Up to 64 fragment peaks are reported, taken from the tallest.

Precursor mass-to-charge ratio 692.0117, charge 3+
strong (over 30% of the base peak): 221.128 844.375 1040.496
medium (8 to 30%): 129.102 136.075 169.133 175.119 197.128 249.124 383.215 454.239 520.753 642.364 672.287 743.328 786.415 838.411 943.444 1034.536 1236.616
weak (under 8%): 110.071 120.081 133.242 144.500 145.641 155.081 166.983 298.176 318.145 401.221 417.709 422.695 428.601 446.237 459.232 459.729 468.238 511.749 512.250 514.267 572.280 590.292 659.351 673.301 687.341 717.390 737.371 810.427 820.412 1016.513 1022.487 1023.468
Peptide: TFGSKPGYPVPVTAC[Carbamidomethyl]EAHR (confidence 99%)
PTMs: carbamidomethylation on C15
Molecular formula: C92H140N26O27S
Monoisotopic mass: 2073.0102 Da
Bonds covered: 10 of 18
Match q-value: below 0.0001
Precursor neutral mass: 2073.013 Da
Peak identities:
110.071,H immonium
120.081,F immonium
136.075,Y immonium
155.081,PG internal
169.133,PV-28 internal
175.119,y1
197.128,PV internal
221.128,a2
249.124,b2
298.176,PVT internal
318.145,PGY internal
383.215,y3
422.695,y7^2+
446.237,KPGY internal
459.232,b9-18^2+
468.238,b9^2+
511.749,y9-18^2+
512.250,y9-18^2+ isotope
514.267,PGYPV internal
520.753,y9^2+
672.287,y5
743.328,y6
838.411,b8
844.375,y7
943.444,y8
1016.513,b10-18
1022.487,y9-18
1023.468,y9-17
1034.536,b10
1040.496,y9
1236.616,y11

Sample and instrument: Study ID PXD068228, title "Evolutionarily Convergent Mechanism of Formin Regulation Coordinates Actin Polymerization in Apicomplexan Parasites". Sample organism: Toxoplasma gondii ME49. Experimental condition: strain: ME49; extract: in-gel tryptic digest. Digestion was done with trypsin. Mass spectrometer used: Orbitrap Eclipse.